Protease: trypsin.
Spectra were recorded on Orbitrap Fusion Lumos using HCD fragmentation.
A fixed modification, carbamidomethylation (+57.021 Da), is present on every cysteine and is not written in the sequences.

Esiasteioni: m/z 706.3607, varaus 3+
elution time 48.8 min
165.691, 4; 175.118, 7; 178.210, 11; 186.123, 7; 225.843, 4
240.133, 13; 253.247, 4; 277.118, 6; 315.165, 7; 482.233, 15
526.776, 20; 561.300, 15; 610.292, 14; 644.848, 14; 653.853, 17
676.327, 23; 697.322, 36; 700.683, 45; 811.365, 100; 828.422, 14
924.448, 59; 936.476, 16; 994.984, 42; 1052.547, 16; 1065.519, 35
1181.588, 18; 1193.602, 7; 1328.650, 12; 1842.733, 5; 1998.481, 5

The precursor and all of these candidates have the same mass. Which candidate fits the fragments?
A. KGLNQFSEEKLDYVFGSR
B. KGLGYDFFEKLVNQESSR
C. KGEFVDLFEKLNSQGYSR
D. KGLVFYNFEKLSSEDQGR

The answer is C. Ion matches (b and y): 3 for A, 3 for B, 19 for C and 3 for D.

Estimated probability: 99%
Annotated peaks: 811.37 = y7, 924.45 = y8, 700.68 = parent-17(3+), 994.98 = y17(2+), 697.32 = y6, 1065.52 = b9, 676.33 = b6, 526.78 = y9(2+), 1181.59 = y10, 653.85 = b11(2+), 936.48 = b8, 1052.55 = y9, 482.23 = y4, 561.30 = b5, 644.85 = b11-18(2+), 610.29 = y5, 828.42 = y14(2+), 1328.65 = y11, 315.17 = b3, 186.12 = b2, 175.12 = y1, 277.12 = int. EF